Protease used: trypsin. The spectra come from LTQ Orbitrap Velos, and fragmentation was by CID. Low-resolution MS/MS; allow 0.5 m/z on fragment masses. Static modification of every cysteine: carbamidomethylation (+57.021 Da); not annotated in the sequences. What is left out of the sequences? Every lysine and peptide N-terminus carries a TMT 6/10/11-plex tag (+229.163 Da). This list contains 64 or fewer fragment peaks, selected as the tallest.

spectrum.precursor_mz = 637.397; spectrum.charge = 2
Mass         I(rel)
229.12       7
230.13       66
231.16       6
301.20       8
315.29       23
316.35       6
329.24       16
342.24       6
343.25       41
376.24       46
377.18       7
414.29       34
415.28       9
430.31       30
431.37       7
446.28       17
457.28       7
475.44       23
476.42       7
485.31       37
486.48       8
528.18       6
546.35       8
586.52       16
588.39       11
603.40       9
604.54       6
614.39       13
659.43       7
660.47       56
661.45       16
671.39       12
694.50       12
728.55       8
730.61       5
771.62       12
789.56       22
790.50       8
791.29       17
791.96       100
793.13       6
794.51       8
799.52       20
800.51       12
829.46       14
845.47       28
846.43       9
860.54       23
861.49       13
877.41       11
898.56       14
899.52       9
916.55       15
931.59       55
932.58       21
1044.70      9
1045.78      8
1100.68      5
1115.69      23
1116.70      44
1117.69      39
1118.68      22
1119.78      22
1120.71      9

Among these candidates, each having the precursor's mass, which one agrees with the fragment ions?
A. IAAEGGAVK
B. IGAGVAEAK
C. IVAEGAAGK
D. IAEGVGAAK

Candidate A. b and y ions matched: 17 for A, 5 for B, 5 for C and 7 for D.

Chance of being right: 0.99
Ion assignments: y5 = 660.47, y8 = 931.59, y1 = 376.24, b1 = 343.25, b3 = 485.31, b2 = 414.29, a1 = 315.29, y2 = 475.44, y7 = 860.54, y6 = 789.56, y8+i = 932.58, b7 = 799.52, y5+i = 661.45, b8 = 898.56, y7+i = 861.49, b4 = 614.39, b7+i = 800.51, b5 = 671.39, b2+i = 415.28, y4 = 603.40, b8+i = 899.52, y3 = 546.35, y6+i = 790.50, b6 = 728.55, b3+i = 486.48, y1+i = 377.18, y2+i = 476.42